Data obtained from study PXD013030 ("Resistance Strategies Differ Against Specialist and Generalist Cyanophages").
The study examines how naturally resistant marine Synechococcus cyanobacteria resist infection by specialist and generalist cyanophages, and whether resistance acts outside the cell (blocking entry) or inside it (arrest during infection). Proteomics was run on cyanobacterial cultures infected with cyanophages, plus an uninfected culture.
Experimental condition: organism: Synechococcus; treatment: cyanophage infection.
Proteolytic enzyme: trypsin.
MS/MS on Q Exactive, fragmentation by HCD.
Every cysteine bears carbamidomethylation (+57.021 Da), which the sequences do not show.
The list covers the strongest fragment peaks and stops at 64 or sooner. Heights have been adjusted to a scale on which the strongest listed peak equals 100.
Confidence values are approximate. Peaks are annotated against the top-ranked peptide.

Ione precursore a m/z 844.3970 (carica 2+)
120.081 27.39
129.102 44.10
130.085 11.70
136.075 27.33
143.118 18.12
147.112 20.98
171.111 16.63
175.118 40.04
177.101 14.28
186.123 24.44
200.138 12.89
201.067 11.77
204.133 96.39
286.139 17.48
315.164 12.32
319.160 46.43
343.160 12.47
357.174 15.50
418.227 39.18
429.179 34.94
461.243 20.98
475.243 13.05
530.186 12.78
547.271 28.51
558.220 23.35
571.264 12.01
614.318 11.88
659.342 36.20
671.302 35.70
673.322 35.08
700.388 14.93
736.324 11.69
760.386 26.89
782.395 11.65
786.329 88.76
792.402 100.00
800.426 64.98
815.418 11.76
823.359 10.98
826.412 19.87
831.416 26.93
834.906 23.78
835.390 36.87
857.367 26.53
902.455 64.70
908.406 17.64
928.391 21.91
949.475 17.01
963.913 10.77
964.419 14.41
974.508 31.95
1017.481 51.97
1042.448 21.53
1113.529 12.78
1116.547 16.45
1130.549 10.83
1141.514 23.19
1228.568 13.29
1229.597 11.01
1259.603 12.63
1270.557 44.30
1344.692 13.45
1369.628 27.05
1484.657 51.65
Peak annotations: 147.112: y1; 204.133: y2; 319.160: y3; 418.227: y4; 547.271: y5; 760.386: y8; 831.416: y9; 902.455: y10; 786.329: b7; 857.367: b8; 1042.448: b11; 1141.514: b12; 1270.557: b13; 1369.628: b14; 1484.657: b15; 129.102: y1-H2O; 130.085: y1-NH3; 186.123: y2-H2O; 201.067: b2-H2O; 429.179: b4-H2O; 558.220: b5-H2O; 671.302: b6-H2O; 835.390: p-H2O 2+; 286.139: internal-GVE; 343.160: internal-GGVE
Candidate: M(ox)AIDEIN(-nh3)AAGGVEVDGK (confidence 0.75)